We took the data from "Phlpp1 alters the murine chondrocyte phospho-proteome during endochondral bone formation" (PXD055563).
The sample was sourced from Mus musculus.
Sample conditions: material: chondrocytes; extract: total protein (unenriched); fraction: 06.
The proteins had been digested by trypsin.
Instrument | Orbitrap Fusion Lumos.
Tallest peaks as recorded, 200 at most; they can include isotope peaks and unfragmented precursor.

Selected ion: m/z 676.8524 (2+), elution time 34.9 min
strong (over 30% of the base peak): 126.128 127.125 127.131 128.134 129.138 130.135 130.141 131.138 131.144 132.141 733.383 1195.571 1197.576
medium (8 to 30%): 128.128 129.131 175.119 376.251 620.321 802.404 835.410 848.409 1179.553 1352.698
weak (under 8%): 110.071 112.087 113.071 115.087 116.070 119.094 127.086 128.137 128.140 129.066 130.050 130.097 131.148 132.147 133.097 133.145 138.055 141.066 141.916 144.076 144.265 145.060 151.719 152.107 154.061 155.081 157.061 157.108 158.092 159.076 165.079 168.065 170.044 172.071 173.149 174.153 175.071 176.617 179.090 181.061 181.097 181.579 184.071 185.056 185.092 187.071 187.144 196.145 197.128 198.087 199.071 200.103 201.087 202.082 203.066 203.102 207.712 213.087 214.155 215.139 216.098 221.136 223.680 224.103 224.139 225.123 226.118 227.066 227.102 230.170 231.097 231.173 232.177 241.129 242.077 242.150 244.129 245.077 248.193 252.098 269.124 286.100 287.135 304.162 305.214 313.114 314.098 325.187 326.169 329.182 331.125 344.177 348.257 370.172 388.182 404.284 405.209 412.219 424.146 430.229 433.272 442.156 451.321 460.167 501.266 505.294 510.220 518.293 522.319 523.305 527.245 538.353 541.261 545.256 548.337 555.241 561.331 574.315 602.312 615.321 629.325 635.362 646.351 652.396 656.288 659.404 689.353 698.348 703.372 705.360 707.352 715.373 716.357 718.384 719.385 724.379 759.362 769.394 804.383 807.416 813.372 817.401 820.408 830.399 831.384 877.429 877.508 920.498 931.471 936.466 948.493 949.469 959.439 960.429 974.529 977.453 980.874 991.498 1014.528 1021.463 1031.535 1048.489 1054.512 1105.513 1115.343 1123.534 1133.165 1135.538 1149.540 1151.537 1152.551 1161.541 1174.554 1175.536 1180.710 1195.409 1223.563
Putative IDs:
1. [TMTpro]-AEN[Deamidated]SQLTER	99%
PTMs: a TMTpro tag on the N-terminus and deamidation on N3 | Elemental formula: C49[13C]7H94N14[15N]2O22 | Calculated monoisotopic mass: 1351.6904 Da | Precursor mass error: -0.1 ppm | Bonds covered: 8 of 8
Fragment matches: [(112.087, "immonium R-17"), (126.128, "reporter"), (127.125, "reporter"), (127.131, "reporter"), (128.128, "reporter"), (128.134, "reporter"), (128.137, "reporter"), (128.140, "reporter"), (129.131, "reporter"), (129.138, "reporter"), (130.135, "reporter"), (130.141, "reporter"), (131.138, "reporter"), (131.144, "reporter"), (131.148, "reporter"), (132.141, "reporter"), (132.147, "reporter"), (133.145, "reporter"), (157.108, "y1-18"), (158.092, "y1-17"), (175.071, "N[Deamidated]S-28 internal"), (175.119, "y1"), (185.056, "N[Deamidated]S-18 internal"), (187.144, "LT-28 internal"), (197.128, "LT-18 internal"), (198.087, "SQ-18 internal"), (203.066, "N[Deamidated]S internal"), (203.102, "TE-28 internal"), (213.087, "TE-18 internal"), (214.155, "QL-28 internal"), (215.139, "LT internal"), (216.098, "SQ internal"), (227.066, "EN[Deamidated]-18 internal"), (231.097, "TE internal"), (242.150, "QL internal"), (245.077, "EN[Deamidated] internal"), (287.135, "y2-17"), (304.162, "y2"), (305.214, "intact tag"), (313.114, "N[Deamidated]SQ-18 internal"), (329.182, "SQL internal"), (331.125, "N[Deamidated]SQ internal"), (348.257, "a1"), (376.251, "b1"), (388.182, "y3-17"), (405.209, "y3"), (430.229, "SQLT internal"), (460.167, "EN[Deamidated]SQ internal"), (501.266, "y4-17"), (505.294, "b2"), (518.293, "y4"), (602.312, "b3-18"), (620.321, "b3"), (629.325, "y5-17"), (646.351, "y5"), (707.352, "b4"), (715.373, "y6-18"), (716.357, "y6-17"), (733.383, "y6"), (807.416, "a5"), (817.401, "b5-18"), (830.399, "y7-18"), (831.384, "y7-17"), (835.410, "b5"), (848.409, "y7"), (920.498, "a6"), (931.471, "b6-17"), (948.493, "b6"), (959.439, "y8-18"), (960.429, "y8-17"), (977.453, "y8"), (1031.535, "b7-18"), (1352.698, "prec")]